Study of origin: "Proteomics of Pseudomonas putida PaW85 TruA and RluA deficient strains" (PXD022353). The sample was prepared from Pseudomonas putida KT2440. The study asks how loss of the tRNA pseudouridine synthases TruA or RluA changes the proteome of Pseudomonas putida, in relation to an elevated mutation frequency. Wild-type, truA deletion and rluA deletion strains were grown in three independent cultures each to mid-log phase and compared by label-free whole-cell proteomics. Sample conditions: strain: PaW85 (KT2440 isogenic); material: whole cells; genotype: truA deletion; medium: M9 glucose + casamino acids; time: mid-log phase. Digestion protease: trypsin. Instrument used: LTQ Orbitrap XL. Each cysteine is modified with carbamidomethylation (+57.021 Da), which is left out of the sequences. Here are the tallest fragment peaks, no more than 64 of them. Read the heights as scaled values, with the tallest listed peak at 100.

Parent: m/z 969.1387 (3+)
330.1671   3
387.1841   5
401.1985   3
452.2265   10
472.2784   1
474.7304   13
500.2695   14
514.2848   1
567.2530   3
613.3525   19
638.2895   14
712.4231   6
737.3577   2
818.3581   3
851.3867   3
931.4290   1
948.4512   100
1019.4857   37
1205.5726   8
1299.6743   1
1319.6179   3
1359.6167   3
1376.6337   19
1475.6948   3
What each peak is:
452.2265,y3
567.2530,y4
638.2895,y5
737.3577,y6
851.3867,y7
948.4512,y8
474.7304,y8^2
1019.4857,y9
1205.5726,y10
1319.6179,y11
1376.6337,y12
1475.6948,y13
387.1841,b4
500.2695,b5
613.3525,b6
712.4231,b7
1299.6743,b12
931.4290,y8-NH3
1359.6167,y12-NH3
472.2784,a5
330.1671,int(TDL)
Ranking: {"AVTDLLVTDLEEMVGNWAPNVADNYR": 0.99}
Modified residues: none
Theoretical neutral mass: 2904.3964 Da
Error: -0.7 ppm
Share of listed intensity explained: 97%
Bond coverage: 16 of 25
Protein match: Imelysin-like domain-containing protein (PP_0913, Q88PD7)
Protein's organism: Pseudomonas putida
Observed mass: 2904.394 Da
Residues the ladder does not order: A1-D4, T8-E12, N24-R26